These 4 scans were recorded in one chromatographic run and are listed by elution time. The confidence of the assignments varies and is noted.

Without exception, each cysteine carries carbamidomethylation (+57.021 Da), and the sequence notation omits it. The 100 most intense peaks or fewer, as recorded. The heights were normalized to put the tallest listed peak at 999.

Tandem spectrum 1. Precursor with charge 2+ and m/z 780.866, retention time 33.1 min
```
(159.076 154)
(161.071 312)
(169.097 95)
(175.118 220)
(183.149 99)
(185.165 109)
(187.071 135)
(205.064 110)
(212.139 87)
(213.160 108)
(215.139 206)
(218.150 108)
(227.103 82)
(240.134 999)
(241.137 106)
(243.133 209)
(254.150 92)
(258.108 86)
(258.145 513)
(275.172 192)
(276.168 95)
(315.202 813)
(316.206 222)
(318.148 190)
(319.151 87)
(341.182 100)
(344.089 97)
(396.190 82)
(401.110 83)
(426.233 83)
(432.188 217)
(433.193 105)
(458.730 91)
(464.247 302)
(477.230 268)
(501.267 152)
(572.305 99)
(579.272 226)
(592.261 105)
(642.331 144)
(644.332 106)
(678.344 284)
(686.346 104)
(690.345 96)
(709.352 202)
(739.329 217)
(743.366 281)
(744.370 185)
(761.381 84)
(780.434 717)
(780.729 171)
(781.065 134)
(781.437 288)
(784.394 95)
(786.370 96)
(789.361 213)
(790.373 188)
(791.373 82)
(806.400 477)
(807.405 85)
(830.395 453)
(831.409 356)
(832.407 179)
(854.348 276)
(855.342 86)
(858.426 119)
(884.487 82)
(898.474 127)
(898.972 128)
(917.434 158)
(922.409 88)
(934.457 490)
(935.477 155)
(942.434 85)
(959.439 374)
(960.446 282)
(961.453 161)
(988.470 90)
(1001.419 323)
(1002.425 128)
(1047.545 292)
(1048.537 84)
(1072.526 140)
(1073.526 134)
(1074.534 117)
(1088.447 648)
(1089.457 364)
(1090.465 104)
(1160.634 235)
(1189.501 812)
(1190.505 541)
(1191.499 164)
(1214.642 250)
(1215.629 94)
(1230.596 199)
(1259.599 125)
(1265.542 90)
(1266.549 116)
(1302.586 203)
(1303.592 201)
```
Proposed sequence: GTVLTSFDFDSDQK with an M+1 precursor
Confidence: 0.99
Not ruled out: none found
PTMs: none; Chemical formula: C68H102N16O26; Intensity explained: 30%
Peak labels:
b2	159.076
b3-H2O	240.134
b3-H2O isotope	241.137
b3	258.145
y2	275.172
y4	477.230
y5	592.261
y6	739.329
y7	854.348
y8	1001.419
y8 isotope	1002.425
y9	1088.447
y9 isotope	1089.457
y9 2nd isotope	1090.465
y10	1189.501
y10 isotope	1190.505
y10 2nd isotope	1191.499
y11	1302.586
y11 isotope	1303.592

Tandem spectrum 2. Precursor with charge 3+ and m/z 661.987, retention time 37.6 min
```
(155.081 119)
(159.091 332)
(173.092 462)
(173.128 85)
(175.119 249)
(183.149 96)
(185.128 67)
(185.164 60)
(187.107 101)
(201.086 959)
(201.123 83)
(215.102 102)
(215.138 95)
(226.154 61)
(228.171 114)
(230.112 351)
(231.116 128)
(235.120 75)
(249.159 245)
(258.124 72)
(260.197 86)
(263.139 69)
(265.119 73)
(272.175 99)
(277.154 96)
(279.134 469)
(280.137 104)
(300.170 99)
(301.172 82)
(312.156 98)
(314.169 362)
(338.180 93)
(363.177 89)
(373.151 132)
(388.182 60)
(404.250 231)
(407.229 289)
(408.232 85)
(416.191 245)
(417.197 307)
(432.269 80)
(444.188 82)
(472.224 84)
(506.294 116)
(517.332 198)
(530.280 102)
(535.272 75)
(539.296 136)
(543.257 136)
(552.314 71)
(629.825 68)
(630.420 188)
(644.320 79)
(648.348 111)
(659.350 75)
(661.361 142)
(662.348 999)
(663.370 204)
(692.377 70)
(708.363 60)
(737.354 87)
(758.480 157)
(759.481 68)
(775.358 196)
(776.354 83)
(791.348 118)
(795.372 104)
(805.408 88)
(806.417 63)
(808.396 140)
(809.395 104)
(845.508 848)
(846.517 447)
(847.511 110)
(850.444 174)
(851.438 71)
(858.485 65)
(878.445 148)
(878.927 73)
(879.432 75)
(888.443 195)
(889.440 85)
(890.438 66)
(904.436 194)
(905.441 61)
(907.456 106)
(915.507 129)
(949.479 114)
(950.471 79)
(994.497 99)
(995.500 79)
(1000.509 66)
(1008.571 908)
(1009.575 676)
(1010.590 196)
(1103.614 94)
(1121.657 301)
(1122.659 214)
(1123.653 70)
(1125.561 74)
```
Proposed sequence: GAPHPPSMLM(ox)ADAWVKPY
Confidence: 0.90
Not ruled out: GAPHPPSM(ox)LMADAWVKPY (confidence 0.10)
The peaks do not settle the modification site.
PTMs: oxidation on M10; Chemical formula: C91H134N22O24S2; Intensity explained: 16%
Peak labels under the best match:
Imm-W	159.091
y2	279.134
y2 isotope	280.137
y5-NH3 2+	338.180
b4	363.177
b8 2+	388.182
y3	407.229
y3 isotope	408.232
y4	506.294
b7	644.320
y5	692.377
b8	775.358
b8 isotope	776.354
y7	878.445
b9	888.443
b9 isotope	889.440
b9 2nd isotope	890.438
y8	949.479

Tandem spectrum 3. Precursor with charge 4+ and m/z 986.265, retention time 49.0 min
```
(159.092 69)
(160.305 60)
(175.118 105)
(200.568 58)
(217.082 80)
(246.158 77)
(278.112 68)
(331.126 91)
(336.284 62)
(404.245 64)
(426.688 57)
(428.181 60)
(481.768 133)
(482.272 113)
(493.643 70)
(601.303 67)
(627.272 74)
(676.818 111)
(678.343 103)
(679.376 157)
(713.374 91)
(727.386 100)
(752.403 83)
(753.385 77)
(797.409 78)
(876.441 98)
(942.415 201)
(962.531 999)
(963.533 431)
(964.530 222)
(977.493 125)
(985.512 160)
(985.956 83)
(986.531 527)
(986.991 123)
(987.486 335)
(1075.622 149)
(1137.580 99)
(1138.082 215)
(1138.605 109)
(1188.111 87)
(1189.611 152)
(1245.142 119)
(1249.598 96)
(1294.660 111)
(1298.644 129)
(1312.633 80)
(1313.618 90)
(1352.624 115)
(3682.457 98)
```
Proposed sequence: SENPISLQADSLVVLTPDQDKEATSNLLPINFSGLSK with an M+1 precursor
Confidence: 0.50
Not ruled out: SENPISLQADSLVVLTPDQDKEATSN(deam)LLPINFSGLSK (confidence 0.25); SENPISLQADSLVVLTPDQ(deam)DKEATSNLLPINFSGLSK (confidence 0.10)
The extra dalton could be deamidation or an isotope peak.
Peak labels under the best match:
b2	217.082
b3	331.126
y4	404.245
b4	428.181
y9 2+	481.768
y9 2+ isotope	482.272
y7	752.403
y9	962.531
y9 isotope	963.533
y9 2nd isotope	964.530
y10	1075.622
y21 2+	1137.580
y21 2+ isotope	1138.082
y22 2+	1188.111

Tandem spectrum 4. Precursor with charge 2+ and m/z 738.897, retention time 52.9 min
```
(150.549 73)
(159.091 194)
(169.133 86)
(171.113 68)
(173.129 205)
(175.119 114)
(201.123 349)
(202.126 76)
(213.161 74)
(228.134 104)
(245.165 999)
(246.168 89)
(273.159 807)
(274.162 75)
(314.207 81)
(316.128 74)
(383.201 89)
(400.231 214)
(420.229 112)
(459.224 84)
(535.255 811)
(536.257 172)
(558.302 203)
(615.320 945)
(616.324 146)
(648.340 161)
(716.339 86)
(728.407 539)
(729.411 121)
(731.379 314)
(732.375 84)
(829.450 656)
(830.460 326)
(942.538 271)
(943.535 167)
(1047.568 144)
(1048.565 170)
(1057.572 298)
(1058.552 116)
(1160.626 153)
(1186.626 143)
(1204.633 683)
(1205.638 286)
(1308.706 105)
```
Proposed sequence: (+26)-VFFDLTIGGTPAGR
Confidence: 0.85
Not ruled out: none found
PTMs: an acetaldehyde adduct on the N-terminus; Intensity explained: 81%; Protein match: Peptidyl-prolyl cis-trans isomerase (LOC104236415, A0A1U7XG51)
Peak labels:
internal IG	171.113
y1	175.119
internal IGG	228.134
a2	245.165
a2 isotope	246.168
b2	273.159
b2 isotope	274.162
y4-NH3	383.201
y4	400.231
b3	420.229
b4	535.255
b4 isotope	536.257
y6	558.302
y7	615.320
y7 isotope	616.324
b5	648.340
y8	728.407
y8 isotope	729.411
b6-H2O	731.379
y9	829.450
y9 isotope	830.460
y10	942.538
y10 isotope	943.535
y11	1057.572
y12-H2O	1186.626
y12	1204.633
y12 isotope	1205.638

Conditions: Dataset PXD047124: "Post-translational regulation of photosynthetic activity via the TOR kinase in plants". The origin of the sample is Nicotiana benthamiana. Sample details: material: leaf; treatment: biotin labelling; time: 30 min; extract: streptavidin enrichment of biotinylated proteins. Protease for the digest: trypsin. Acquisition details: instrument Q Exactive, fragmentation HCD.